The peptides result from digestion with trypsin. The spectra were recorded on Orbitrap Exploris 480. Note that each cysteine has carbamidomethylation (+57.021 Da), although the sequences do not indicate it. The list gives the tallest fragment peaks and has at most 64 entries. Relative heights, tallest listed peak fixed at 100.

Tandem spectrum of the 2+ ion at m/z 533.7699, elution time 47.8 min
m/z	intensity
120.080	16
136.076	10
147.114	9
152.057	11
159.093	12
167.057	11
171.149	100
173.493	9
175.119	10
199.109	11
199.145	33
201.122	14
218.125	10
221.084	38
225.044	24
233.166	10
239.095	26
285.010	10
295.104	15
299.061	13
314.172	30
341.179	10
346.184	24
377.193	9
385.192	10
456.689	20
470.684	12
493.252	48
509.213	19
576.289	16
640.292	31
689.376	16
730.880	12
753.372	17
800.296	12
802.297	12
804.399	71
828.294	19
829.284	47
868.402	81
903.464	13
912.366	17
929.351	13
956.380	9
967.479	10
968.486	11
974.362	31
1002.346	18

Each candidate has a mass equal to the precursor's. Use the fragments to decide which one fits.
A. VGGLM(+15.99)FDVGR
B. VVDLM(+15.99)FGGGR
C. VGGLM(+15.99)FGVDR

Answer: B (VVDLM(+15.99)FGGGR). The number of matched b and y ions is 2 for A, 10 for B and 2 for C.

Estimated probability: 99%
Fragment assignments: F immonium 120.080, a2 171.149, y1 175.119, b2 199.145, b3 314.172, y4 346.184, y7^2+ 377.193, y5 493.252, y6-CH4SO 576.289, y6 640.292, y7-CH4SO 689.376, y7 753.372, y8-CH4SO 804.399, y8 868.402, y9 967.479, y9 M+1 968.486